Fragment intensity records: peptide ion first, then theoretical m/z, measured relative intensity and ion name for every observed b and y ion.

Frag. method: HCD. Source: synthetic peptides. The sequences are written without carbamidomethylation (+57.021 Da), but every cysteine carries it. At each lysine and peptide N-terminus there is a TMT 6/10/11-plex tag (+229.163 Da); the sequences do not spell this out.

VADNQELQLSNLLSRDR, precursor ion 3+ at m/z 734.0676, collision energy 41
175.119 : 869 = y1,
223.627 : 20 = y3++,
267.143 : 50 = y4++,
290.146 : 150 = y2,
323.685 : 320 = y5++,
329.239 : 569 = b1,
400.276 : 490 = b2,
437.249 : 50 = y7++,
480.765 : 80 = y8++,
515.303 : 999 = b3,
533.279 : 40 = y4,
537.307 : 40 = y9++,
601.336 : 70 = y10++,
629.346 : 749 = b4,
646.363 : 180 = y5,
657.878 : 160 = y11++,
722.399 : 60 = y12++,
757.404 : 529 = b5,
759.447 : 40 = y6,
786.429 : 130 = y13++,
843.450 : 280 = y14++,
873.490 : 40 = y7,
886.447 : 849 = b6,
900.964 : 40 = y15++,
936.482 : 110 = y16++,
960.522 : 60 = y8,
999.531 : 230 = b7,
1013.542 : 140 = b16++,
1127.589 : 120 = b8

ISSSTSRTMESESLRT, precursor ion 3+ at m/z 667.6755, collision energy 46
120.066 : 320 = y1,
276.167 : 230 = y2,
343.254 : 999 = b1,
389.251 : 130 = y3,
430.286 : 529 = b2,
474.769 : 230 = b7++,
476.283 : 609 = y4,
517.318 : 659 = b3,
525.293 : 130 = b8++,
604.350 : 819 = b4,
655.335 : 340 = b10++,
692.357 : 679 = y6,
698.851 : 200 = b11++,
705.398 : 500 = b5,
763.372 : 539 = b12++,
792.430 : 340 = b6,
806.888 : 190 = b13++,
821.400 : 460 = y7,
863.430 : 220 = b14++,
952.440 : 709 = y8,
1053.488 : 330 = y9

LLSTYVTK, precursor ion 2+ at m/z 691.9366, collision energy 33
343.254 : 999 = b1,
376.276 : 420 = y1,
456.338 : 629 = b2,
477.323 : 500 = y2,
543.370 : 420 = b3,
576.392 : 300 = y3,
644.418 : 250 = b4,
739.455 : 390 = y4,
807.481 : 250 = b5,
840.503 : 300 = y5,
906.550 : 200 = b6,
927.535 : 470 = y6,
1007.597 : 90 = b7,
1040.619 : 450 = y7

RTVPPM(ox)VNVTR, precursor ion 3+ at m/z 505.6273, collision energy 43
175.119 : 799 = y1,
193.639 : 260 = b1++,
244.163 : 539 = b2++,
276.167 : 140 = y2,
293.697 : 340 = b3++,
342.224 : 999 = b4++,
375.235 : 150 = y3,
386.271 : 100 = b1,
390.750 : 649 = b5++,
416.721 : 100 = y7++,
464.268 : 260 = b6++,
465.247 : 60 = y8++,
487.319 : 140 = b2,
489.278 : 500 = y4,
513.802 : 60 = b7++,
570.823 : 120 = b8++,
586.387 : 230 = b3,
588.346 : 509 = y5,
735.382 : 40 = y6,
832.435 : 60 = y7,
927.528 : 10 = b6

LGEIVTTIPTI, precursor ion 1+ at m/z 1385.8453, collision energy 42
233.150 : 20 = y2,
330.202 : 20 = y3,
343.254 : 140 = b1,
400.276 : 140 = b2,
529.318 : 999 = b3,
642.402 : 410 = b4,
741.471 : 250 = b5,
842.518 : 130 = b6,
943.566 : 20 = b7

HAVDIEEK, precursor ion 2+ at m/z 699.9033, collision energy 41
367.229 : 999 = b1,
376.276 : 579 = y1,
438.266 : 779 = b2,
505.318 : 490 = y2,
537.335 : 310 = b3,
634.361 : 370 = y3,
652.362 : 969 = b4,
747.445 : 579 = y4,
765.446 : 130 = b5,
862.472 : 400 = y5,
894.488 : 160 = b6,
961.540 : 250 = y6,
1023.531 : 100 = b7,
1032.578 : 370 = y7

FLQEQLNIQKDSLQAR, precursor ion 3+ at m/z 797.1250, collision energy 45
175.119 : 569 = y1,
246.156 : 130 = y2,
374.215 : 110 = y3,
377.239 : 999 = b1,
487.299 : 90 = y4,
490.323 : 659 = b2,
574.331 : 759 = y5,
618.381 : 519 = b3,
644.383 : 20 = y9++,
689.358 : 90 = y6,
747.424 : 330 = b4,
875.482 : 240 = b5,
988.567 : 60 = b6,
1046.616 : 30 = y7,
1102.609 : 60 = b7,
1174.674 : 20 = y8,
1287.758 : 20 = y9,
1401.801 : 20 = y10,
1514.885 : 10 = y11

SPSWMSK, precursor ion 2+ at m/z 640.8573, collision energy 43
317.202 : 999 = b1,
376.276 : 390 = y1,
414.255 : 20 = b2,
463.308 : 559 = y2,
501.287 : 200 = b3,
594.348 : 330 = y3,
687.366 : 140 = b4,
780.428 : 120 = y4,
818.407 : 70 = b5,
867.460 : 100 = y5,
905.439 : 20 = b6,
964.512 : 240 = y6

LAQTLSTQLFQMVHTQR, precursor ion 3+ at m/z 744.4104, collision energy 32
175.119 : 200 = y1,
271.146 : 100 = y4++,
303.178 : 100 = y2,
343.254 : 100 = b1,
404.225 : 400 = y3,
523.764 : 200 = y8++,
541.284 : 699 = y4,
580.306 : 100 = y9++,
640.353 : 500 = y5,
643.398 : 699 = b4,
756.482 : 699 = b5,
771.393 : 699 = y6,
843.514 : 500 = b6,
899.452 : 799 = y7,
944.561 : 300 = b7,
1029.056 : 100 = b16++,
1046.520 : 999 = y8,
1072.620 : 500 = b8,
1159.604 : 400 = y9,
1185.704 : 300 = b9,
1287.663 : 200 = y10,
1332.772 : 200 = b10

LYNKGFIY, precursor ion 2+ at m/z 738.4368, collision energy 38
295.165 : 20 = y2,
343.254 : 420 = b1,
489.313 : 120 = b4++,
506.318 : 160 = b2,
517.824 : 360 = b5++,
591.358 : 999 = b6++,
620.361 : 130 = b3,
647.900 : 380 = b7++,
856.513 : 90 = y5,
970.556 : 140 = y6,
1034.640 : 20 = b5,
1133.619 : 210 = y7,
1181.708 : 20 = b6

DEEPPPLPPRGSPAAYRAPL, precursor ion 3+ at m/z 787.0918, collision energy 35
132.102 : 10 = y1,
229.155 : 370 = y2,
300.192 : 50 = y3,
345.197 : 290 = b1,
456.293 : 20 = y4,
474.240 : 320 = b2,
603.282 : 999 = b3,
619.356 : 20 = y5,
628.349 : 20 = y12++,
676.875 : 200 = y13++,
679.369 : 40 = b10++,
690.393 : 20 = y6,
700.335 : 280 = b4,
707.880 : 30 = b11++,
751.396 : 50 = b12++,
761.430 : 10 = y7,
781.944 : 50 = y15++,
797.388 : 40 = b5,
830.470 : 110 = y16++,
835.441 : 70 = b14++,
858.483 : 100 = y8,
870.960 : 160 = b15++,
878.996 : 769 = y17++,
894.441 : 20 = b6,
943.518 : 60 = y18++,
945.515 : 30 = y9,
952.491 : 60 = b16++,
1002.537 : 90 = y10,
1007.525 : 120 = b7,
1008.039 : 140 = y19++,
1066.060 : 40 = b18++,
1352.743 : 20 = y13,
1414.753 : 10 = b11